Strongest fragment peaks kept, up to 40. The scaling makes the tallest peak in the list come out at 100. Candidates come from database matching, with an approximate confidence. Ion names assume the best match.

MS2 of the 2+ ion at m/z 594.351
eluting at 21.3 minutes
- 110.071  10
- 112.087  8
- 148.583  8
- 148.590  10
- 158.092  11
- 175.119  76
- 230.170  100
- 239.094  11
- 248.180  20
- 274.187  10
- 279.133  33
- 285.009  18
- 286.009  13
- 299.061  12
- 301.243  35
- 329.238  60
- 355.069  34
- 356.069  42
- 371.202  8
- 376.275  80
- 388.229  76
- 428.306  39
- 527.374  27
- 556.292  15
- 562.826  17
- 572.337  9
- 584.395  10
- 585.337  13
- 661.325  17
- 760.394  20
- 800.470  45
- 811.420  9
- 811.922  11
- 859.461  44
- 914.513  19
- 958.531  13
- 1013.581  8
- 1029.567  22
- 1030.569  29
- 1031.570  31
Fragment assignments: 175.119 [y(1)], 274.187 [y(2)], 388.229 [y(3)], 661.325 [y(6)], 760.394 [y(7)], 859.461 [y(8)], 329.238 [b(1)], 428.306 [b(2)], 527.374 [b(3)], 584.395 [b(4)], 800.470 [b(6)], 914.513 [b(7)], 1013.581 [b(8)], 158.092 [y(1)-NH3], 371.202 [y(3)-NH3], 301.243 [a(1)], 112.087 [imm R-NH3], 230.170 [intact tag]
Putative IDs:
  [TMT6plex]-VVVGTDNVR - confident
Modifications: a TMT 6/10/11-plex tag on the N-terminus
Molecular formula: C48[13C]4H91N14[15N]O16
Neutral mass: 1186.687 Da

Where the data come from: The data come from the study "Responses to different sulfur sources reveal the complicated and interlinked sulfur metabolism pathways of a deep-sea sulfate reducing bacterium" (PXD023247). Sample organism: Oceanidesulfovibrio marinus. Recorded for this sample: run type: fraction series; strain: CS1; material: cells. The sample was digested using trypsin. Instrument: Q Exactive Plus, HCD.